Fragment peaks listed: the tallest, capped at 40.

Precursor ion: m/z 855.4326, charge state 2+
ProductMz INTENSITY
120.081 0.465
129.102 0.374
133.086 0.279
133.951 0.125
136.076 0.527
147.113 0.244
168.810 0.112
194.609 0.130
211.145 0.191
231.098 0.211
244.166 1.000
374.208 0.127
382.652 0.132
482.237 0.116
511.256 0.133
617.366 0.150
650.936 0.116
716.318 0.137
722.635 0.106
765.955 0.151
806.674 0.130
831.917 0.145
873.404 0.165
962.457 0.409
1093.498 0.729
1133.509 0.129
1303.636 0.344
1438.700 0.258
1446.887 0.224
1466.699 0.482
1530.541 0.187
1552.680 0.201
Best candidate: RTLDDDVFMPLYPK - 90%
Chemical formula: C78H120N18O23S
Calculated mass: 1708.8494 Da
Mass error: +0.7 ppm
Matched intensity: 66%
Cleavages seen: 6 of 13
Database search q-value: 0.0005
From protein: PAX3- and PAX7-binding protein 1 (PAXBP1, Q9Y5B6)
Residues: 742-755
Annotated peaks:
- immonium F, 120.081
- y1-18, 129.102
- immonium Y, 136.076
- y1, 147.113
- int. PL, 211.145
- y2, 244.166
- int. PLY, 374.208
- y5, 617.366
- b6, 716.318
- b8, 962.457
- b9, 1093.498
- b11, 1303.636
- a12, 1438.700
- b12, 1466.699

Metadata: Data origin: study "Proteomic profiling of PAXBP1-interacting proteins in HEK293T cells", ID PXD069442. The sample originates from Homo sapiens. The study maps the protein interaction network of the spliceosome assembly factor PAXBP1 in HEK293T cells to understand how it mediates spliceosome assembly and alternative splicing. Proteins were proteolysed with trypsin. MS instrument: Orbitrap Fusion | fragmentation: HCD.